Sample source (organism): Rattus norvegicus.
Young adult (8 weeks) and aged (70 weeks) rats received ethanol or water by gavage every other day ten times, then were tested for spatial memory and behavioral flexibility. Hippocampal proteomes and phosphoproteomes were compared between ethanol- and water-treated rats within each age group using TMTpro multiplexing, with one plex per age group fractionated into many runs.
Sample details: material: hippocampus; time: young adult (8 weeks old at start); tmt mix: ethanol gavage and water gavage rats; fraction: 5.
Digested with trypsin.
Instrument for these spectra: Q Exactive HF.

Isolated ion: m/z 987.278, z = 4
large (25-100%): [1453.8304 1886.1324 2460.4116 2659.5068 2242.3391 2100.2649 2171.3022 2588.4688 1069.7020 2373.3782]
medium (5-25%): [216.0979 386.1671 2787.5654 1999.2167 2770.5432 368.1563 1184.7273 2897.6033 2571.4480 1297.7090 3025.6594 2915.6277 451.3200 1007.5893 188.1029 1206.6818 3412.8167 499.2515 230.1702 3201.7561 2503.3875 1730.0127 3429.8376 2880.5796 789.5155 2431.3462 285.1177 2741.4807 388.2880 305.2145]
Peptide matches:
1. NTSTINNGTQQQAQSMAATIK(+304.21)PGDDWK(+304.21)K(+304.21), 0.99
Theoretical neutral mass: 3945.0836 Da; Matched intensity: 87%; Protein: Probable ATP-dependent RNA helicase DDX6 (Ddx6, D3ZD73); Observed mass: 3945.083 Da
Explained peaks:
ion	m/z
a2	188.1029
b2	216.0979
b3-H2O	285.1177
whole tag	305.2145
b4-H2O	386.1671
y1	451.3200
b5-H2O	499.2515
y3	1069.7020
y4	1184.7273
y7	1453.8304
y8	1886.1324
y9	1999.2167
y10	2100.2649
y11	2171.3022
y12	2242.3391
y13	2373.3782
y14	2460.4116
y15-NH3	2571.4480
y15	2588.4688
y16	2659.5068
y17-NH3	2770.5432
y17	2787.5654
y18-H2O	2897.6033
y18	2915.6277
y19-H2O	3025.6594
y21	3201.7561
y23-NH3	3412.8167
y23	3429.8376